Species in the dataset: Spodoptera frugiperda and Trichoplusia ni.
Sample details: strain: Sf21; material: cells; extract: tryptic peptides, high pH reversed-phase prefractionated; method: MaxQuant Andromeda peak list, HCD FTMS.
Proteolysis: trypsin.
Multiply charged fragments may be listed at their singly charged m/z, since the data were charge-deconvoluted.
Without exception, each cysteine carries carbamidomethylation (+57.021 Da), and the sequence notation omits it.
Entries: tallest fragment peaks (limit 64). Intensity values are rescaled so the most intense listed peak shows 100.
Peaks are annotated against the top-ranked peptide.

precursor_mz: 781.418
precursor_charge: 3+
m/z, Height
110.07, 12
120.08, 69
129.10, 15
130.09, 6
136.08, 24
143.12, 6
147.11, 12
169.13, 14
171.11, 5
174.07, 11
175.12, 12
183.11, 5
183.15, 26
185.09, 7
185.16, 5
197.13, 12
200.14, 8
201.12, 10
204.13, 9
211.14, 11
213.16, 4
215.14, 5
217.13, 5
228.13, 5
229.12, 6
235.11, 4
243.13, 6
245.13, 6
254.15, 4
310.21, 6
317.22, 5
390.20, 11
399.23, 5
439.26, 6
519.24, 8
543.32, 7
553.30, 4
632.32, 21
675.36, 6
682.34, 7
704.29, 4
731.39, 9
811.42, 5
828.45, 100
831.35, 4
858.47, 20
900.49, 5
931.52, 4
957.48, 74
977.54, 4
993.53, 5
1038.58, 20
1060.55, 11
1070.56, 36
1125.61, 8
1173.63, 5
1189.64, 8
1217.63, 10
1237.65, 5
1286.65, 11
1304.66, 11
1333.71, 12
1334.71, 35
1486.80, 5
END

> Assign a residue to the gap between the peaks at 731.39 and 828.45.
That is a gap of 97.06, so it matches proline (P) (residue mass 97.05).

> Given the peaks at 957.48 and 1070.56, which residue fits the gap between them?
The peaks are 113.08 apart, matching leucine or isoleucine (L/I) with residue mass 113.08.

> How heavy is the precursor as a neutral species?
2341.232 Da; that is (m/z − 1.00728) times 3.

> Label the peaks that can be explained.
y1 +K: 147.11
y3 +NE: 390.20
y4 +E: 519.24
y5 +L: 632.32
y6 +V: 731.39
y7 +P: 828.45
y9 +PI: 1038.58
y10 +S: 1125.61
b2 +IE: 243.13
b3 +R: 399.23
b8: 957.48
b9 +L: 1070.56
b10 +F: 1217.63
b11 +S: 1304.66
y1-H2O: 129.10
y1-NH3: 130.09
y7-NH3: 811.42
b11-H2O: 1286.65
a2: 215.14
a10: 1189.64
internal PV-CO: 169.13
internal PI-CO: 183.15
internal SP: 185.09
internal VL-CO: 185.16
internal PV: 197.13
internal DL-CO: 201.12
internal PI: 211.14
internal VL: 213.16
internal DL: 229.12
internal FS: 235.11
internal IPV: 310.21
internal PVLE: 439.26
internal PVLEN: 553.30
internal PVLENE: 682.34
imm(F): 120.08

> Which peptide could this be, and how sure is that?
IERPQAFDLFSPIPVLENEK
Confidence: near certain